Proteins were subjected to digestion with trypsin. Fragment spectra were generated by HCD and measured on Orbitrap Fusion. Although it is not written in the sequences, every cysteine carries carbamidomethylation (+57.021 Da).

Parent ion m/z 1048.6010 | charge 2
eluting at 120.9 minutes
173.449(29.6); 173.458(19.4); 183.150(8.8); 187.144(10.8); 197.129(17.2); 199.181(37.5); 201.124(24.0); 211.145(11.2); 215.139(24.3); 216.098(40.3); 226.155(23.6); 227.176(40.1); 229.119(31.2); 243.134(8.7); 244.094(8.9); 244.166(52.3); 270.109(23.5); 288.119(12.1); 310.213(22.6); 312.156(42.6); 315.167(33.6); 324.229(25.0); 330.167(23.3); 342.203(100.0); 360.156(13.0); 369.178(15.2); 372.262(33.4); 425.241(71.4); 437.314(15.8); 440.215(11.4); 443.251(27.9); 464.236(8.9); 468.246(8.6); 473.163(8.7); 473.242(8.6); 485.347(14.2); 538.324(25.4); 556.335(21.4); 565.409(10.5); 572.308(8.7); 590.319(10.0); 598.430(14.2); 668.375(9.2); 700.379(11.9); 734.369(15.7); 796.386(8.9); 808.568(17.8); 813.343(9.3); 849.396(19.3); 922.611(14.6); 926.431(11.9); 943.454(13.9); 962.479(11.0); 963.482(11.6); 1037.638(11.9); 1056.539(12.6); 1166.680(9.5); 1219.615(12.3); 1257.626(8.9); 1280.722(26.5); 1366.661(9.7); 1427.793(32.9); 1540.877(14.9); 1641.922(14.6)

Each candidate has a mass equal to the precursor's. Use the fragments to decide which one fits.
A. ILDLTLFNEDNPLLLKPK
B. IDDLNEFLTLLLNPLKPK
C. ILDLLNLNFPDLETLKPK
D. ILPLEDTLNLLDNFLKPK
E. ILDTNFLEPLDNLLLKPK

ILDLTLFNEDNPLLLKPK (A). Number of matched b and y ions: 15 for A, 5 for B, 6 for C, 6 for D and 7 for E.

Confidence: 99%
Peaks accounted for: 199.181 = a2; 226.155 = y2-H2O; 227.176 = b2; 244.166 = y2; 312.156 = int DLT-H2O; 324.229 = int PLL; 330.167 = int DLT; 342.203 = b3; 372.262 = y3; 437.314 = int PLLL; 440.215 = int DNPL; 443.251 = int LDLT; 473.163 = int NEDN; 485.347 = y4; 538.324 = b5-H2O; 556.335 = b5; 565.409 = int PLLLK; 598.430 = y5; 808.568 = y7; 922.611 = y8; 1037.638 = y9; 1166.680 = y10; 1280.722 = y11; 1427.793 = y12; 1540.877 = y13; 1641.922 = y14